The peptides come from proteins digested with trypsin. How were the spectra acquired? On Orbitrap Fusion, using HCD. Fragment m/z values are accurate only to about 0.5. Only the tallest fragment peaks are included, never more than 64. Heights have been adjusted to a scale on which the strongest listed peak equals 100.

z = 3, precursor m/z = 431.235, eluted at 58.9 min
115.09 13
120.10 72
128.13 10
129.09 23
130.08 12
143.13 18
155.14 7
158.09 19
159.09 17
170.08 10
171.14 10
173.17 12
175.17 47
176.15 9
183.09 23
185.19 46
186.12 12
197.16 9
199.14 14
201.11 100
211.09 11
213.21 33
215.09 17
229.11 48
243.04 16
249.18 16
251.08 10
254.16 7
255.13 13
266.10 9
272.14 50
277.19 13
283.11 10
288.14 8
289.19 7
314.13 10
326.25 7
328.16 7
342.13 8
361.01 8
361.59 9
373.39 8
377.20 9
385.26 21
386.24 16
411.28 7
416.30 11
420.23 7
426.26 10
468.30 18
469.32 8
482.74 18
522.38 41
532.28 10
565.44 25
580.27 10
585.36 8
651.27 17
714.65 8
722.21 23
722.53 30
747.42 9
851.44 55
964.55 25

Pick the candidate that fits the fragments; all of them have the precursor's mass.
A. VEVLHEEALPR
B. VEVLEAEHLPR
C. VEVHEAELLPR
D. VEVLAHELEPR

Final answer: B, VEVLEAEHLPR. How many b and y ions match? 13 for A, 15 for B, 10 for C and 10 for D.

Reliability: confident
Peak assignments: y1-17 158.09 | y1 175.17 | a2 201.11 | b2-18 211.09 | b2 229.11 | y2-18 254.16 | y2-17 255.13 | y2 272.14 | y5^2+ 326.25 | b3 328.16 | y6^2+ 361.59 | y3 385.26 | y7^2+ 426.26 | y8^2+ 482.74 | y4 522.38 | y9^2+ 532.28 | y5 651.27 | y6 722.53 | y7 851.44 | y8 964.55